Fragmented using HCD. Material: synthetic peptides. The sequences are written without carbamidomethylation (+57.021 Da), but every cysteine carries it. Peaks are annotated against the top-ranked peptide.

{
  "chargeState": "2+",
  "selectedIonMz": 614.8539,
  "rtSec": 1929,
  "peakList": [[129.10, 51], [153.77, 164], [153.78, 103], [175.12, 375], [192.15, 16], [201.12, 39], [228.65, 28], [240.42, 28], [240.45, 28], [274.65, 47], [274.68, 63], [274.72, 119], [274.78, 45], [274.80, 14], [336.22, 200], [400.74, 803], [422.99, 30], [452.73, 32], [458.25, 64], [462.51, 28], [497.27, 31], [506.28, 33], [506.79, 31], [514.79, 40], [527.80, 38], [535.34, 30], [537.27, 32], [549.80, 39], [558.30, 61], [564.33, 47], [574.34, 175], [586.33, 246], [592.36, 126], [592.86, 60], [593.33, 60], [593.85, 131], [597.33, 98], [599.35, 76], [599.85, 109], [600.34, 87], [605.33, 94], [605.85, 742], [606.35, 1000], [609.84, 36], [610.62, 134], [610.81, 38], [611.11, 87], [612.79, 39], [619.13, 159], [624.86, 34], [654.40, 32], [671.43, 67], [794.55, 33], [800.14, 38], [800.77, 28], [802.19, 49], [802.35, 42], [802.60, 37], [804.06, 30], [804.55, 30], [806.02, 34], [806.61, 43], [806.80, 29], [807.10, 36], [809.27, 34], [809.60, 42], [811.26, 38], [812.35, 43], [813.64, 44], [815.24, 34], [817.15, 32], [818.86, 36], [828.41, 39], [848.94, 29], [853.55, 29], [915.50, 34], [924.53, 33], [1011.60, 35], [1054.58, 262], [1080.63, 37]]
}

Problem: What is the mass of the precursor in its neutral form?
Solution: Mass (neutral) 1227.693 Da, computed as (m/z − 1.00728) × 2.

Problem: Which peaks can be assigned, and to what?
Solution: {"175.12": "y1", "201.12": "b2", "336.22": "y5++", "400.74": "y6++", "458.25": "y7++", "506.28": "y8-NH3++", "514.79": "y8++", "527.80": "b9++", "549.80": "y9-NH3++", "605.85": "prec-H2O++", "606.35": "prec-NH3++", "654.40": "y5-NH3", "671.43": "y5", "828.41": "b7", "915.50": "y7", "1054.58": "b9"}

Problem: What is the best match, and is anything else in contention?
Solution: LSLDENRIIR [95%]

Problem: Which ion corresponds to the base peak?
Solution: The peak at m/z 606.35 is the ion prec-NH3++, which here means the whole peptide after loss of ammonia.